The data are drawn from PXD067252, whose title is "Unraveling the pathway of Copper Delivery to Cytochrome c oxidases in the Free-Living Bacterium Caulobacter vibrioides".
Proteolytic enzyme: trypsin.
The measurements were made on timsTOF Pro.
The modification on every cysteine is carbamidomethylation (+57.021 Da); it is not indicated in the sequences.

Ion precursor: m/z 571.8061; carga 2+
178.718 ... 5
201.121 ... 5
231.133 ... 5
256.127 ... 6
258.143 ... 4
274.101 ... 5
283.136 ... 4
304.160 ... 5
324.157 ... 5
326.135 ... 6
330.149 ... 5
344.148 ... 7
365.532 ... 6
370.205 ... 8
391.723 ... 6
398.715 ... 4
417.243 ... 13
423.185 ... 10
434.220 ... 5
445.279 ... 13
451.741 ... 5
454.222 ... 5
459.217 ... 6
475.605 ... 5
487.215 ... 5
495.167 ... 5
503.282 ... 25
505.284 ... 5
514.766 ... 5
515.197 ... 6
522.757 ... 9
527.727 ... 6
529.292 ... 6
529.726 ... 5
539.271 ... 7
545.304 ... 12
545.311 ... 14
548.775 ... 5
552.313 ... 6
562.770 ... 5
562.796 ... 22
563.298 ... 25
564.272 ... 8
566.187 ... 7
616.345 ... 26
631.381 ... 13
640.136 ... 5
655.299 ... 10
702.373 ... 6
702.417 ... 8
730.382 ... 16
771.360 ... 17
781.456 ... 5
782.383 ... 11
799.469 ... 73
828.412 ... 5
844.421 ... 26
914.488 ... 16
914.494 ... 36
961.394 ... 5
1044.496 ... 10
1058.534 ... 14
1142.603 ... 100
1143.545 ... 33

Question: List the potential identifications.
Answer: EVDPAKPSATK (almost certain)

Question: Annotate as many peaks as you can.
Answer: p 1142.603; y8 799.469; y9 914.494; p-17^2 563.298; y5 503.282; p-18^2 562.796; y6 631.381; b4-18 423.185; y7 702.417; b3 344.148; b3-18 326.135; y8-17^2 391.723; PAKPSA internal 552.313; y2-17 231.133; a2 201.121; y8-18 781.456

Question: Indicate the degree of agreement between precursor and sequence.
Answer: Against the calculated m/z of 571.8062, the error is -0.2 ppm.

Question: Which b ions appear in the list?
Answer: b3.